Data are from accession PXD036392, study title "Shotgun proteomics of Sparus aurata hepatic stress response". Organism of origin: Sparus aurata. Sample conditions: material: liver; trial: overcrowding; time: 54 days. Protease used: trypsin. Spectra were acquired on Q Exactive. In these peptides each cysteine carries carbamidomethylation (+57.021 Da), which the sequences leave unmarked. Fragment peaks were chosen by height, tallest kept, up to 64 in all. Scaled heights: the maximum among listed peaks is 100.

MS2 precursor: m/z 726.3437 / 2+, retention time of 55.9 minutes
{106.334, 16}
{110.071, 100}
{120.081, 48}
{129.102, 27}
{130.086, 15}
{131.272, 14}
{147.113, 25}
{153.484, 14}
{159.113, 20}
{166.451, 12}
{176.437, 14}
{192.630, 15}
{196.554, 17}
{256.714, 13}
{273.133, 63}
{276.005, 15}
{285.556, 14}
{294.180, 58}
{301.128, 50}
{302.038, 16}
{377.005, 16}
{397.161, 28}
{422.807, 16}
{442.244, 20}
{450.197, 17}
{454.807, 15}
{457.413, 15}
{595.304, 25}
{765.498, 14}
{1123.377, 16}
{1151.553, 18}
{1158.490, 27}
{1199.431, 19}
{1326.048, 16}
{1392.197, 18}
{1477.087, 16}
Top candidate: HYNAELESVDFK (prob. 90%)
Chemical formula: C65H94N16O22; Precursor mass error: -0.0 ppm; Backbone bonds with an ion: 4 of 11; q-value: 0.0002; Protein: Serpin B6 (LOC115569725, A0A671Z2S5); Species: Sparus aurata; Measured neutral mass: 1450.673 Da; Order not fixed by the main ion series: H1-Y2, N3-E7, S8-D10
Peaks accounted for: 110.07 imm(H), 120.08 imm(F), 129.10 y1-H2O, 130.09 y1-NH3, 147.11 y1, 273.13 a2, 294.18 y2, 301.13 b2, 397.16 b3-H2O, 595.30 y5, 1151.55 y10, 1158.49 b10